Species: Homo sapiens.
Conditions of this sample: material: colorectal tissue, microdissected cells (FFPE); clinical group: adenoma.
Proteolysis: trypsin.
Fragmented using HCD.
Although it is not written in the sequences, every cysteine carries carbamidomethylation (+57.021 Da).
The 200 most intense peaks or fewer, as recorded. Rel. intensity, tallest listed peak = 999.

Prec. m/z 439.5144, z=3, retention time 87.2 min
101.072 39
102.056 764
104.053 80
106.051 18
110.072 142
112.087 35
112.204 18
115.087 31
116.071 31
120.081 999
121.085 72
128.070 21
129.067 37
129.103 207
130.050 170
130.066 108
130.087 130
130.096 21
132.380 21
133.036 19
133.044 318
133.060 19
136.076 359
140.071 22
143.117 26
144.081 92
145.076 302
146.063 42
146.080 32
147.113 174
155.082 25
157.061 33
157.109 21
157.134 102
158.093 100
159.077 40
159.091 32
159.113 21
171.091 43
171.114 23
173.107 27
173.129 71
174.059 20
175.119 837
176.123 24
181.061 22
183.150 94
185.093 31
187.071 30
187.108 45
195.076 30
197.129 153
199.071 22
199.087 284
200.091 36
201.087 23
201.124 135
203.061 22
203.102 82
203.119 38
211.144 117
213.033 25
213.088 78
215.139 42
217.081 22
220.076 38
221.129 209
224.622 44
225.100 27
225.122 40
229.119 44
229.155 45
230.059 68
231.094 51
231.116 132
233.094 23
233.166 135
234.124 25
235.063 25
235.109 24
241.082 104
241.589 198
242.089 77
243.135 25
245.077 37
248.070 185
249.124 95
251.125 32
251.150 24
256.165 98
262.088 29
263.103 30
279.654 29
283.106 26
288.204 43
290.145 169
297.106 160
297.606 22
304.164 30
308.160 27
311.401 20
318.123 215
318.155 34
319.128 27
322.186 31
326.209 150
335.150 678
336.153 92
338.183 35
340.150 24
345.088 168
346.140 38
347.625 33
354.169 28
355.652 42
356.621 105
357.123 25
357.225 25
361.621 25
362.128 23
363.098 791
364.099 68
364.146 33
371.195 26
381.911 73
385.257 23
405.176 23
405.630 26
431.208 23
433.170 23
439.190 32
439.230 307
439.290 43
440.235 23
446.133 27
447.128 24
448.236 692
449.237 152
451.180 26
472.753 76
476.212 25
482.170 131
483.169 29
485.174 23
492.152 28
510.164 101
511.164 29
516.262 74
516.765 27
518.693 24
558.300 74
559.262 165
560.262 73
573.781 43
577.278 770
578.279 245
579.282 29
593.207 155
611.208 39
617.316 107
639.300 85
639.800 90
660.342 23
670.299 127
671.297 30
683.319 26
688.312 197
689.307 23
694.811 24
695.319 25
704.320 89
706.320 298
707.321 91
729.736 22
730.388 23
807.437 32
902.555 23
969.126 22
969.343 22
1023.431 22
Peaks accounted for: 175.119: y1 +R; 335.150: y2 +C; 448.236: y3 +I; 224.622: y3++; 577.278: y4 +E; 706.320: y5 +E; 248.070: b2 +CS; 363.098: b3 +D; 510.164: b4 +F; 157.109: y1-H2O; 158.093: y1-NH3; 318.123: y2-NH3; 431.208: y3-NH3; 559.262: y4-H2O; 688.312: y5-H2O; 230.059: b2-H2O; 345.088: b3-H2O; 492.152: b4-H2O; 593.207: b5-H2O; 133.044: a1; 220.076: a2; 482.170: a4; 215.139: internal EI-CO; 221.129: internal FT-CO; 225.122: internal EI-H2O; 235.109: internal DF-CO; 243.135: internal EI; 249.124: internal FT; 263.103: internal DF; 451.180: internal SDFT; 102.056: imm(E); 112.087: imm(R-NH3); 120.081: imm(F); 121.085: imm(F) iso1; 176.123: y1 iso1; 319.128: y2-NH3 iso1; 336.153: y2 iso1; 364.099: b3 iso1; 449.237: y3 iso1; 483.169: a4 iso1; 511.164: b4 iso1; 560.262: y4-H2O iso1; 578.279: y4 iso1; 579.282: y4 iso2; 707.321: y5 iso1
Potential peptides:
  CSDFTEEICR (0.99)
Molecular formula: C52H81N15O21S2
Theoretical neutral mass: 1315.5173 Da
Mass error: +3.1 ppm
Bond coverage: 8 of 9
Protein match: Isocitrate dehydrogenase [NAD] subunit alpha, mitochondrial (IDH3A, P50213)
Location: 351-360
Protein's organism: Homo sapiens
Observed mass: 1315.521 Da
Residues the ladder does not order: C1-S2